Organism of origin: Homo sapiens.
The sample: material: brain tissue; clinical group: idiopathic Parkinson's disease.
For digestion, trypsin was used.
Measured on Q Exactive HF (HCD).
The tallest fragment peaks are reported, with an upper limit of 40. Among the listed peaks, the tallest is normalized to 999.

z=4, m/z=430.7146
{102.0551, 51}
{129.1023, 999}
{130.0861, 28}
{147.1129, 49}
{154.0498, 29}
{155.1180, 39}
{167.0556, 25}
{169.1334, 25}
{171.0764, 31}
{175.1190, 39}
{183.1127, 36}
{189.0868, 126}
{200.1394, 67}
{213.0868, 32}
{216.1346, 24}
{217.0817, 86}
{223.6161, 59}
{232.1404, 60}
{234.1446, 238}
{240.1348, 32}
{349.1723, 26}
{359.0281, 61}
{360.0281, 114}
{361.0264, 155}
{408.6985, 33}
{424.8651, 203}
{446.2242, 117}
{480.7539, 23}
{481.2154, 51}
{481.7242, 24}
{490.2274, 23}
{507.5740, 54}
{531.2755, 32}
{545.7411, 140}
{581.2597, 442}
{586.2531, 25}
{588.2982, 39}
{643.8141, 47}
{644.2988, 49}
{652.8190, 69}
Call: AKSEENTKEEKPDSK, probability 99%
PTMs: none; Molecular formula: C70H118N20O30; Error: -1.7 ppm; Intensity explained: 52%; Bond coverage: 9 of 14; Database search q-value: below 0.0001; Precursor neutral mass: 1718.829 Da
Fragment annotation:
- 102.0551: imm E
- 129.1023: y1-18
- 130.0861: y1-17
- 147.1129: y1
- 183.1127: b2-17
- 200.1394: b2
- 216.1346: y2-18
- 223.6161: y4^2
- 234.1446: y2
- 349.1723: y3
- 446.2242: y4
- 480.7539: y8^2
- 507.5740: y13^3
- 531.2755: y9^2
- 588.2982: y10^2
- 643.8141: y11-18^2
- 652.8190: y11^2